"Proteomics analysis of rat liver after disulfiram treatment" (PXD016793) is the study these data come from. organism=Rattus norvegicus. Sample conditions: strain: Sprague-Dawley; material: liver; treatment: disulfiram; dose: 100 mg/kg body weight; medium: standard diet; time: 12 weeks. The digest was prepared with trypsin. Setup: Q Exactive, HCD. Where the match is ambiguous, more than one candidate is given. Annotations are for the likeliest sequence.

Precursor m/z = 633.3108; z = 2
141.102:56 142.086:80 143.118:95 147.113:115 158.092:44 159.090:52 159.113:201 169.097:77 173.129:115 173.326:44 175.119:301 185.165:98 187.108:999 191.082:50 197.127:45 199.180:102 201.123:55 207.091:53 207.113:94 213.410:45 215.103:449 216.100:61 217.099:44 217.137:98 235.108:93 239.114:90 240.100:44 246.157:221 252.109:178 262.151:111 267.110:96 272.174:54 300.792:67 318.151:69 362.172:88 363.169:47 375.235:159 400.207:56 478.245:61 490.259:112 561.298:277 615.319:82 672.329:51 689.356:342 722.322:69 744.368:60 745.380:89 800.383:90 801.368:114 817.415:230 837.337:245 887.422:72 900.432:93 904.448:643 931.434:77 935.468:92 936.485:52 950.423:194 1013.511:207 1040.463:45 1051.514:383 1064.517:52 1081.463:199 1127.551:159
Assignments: 175.119 y1 +R, 262.151 y2 +S, 375.235 y3 +L, 490.259 y4 +D, 561.298 y5 +A, 689.356 y6 +Q, 817.415 y7 +Q, 904.448 y8 +S, 1051.514 y9 +F, 215.103 b2 +DV, 362.172 b3 +F, 158.092 y1-NH3, 672.329 y6-NH3, 800.383 y7-NH3, 400.207 y7-H2O²⁺, 887.422 y8-NH3, 187.108 a2, 173.129 internal-LS-CO, 201.123 internal-LS, 207.113 internal-FS-CO, 216.100 internal-SQ, 217.099 internal-FS-H2O, 235.108 internal-FS
Peptide: DVFSQQADLSR [99%]
Modified residues: none | Elemental formula: C53H84N16O20 | Error: +1.8 ppm | Explained intensity: 55% | Species: Rattus norvegicus
Apparently also in the isolation window: SVMIDEDMTAR/2 at m/z 634.29, with 246.157 y2, 478.245 y4, 837.337 y7, 950.423 y8, 1081.463 y9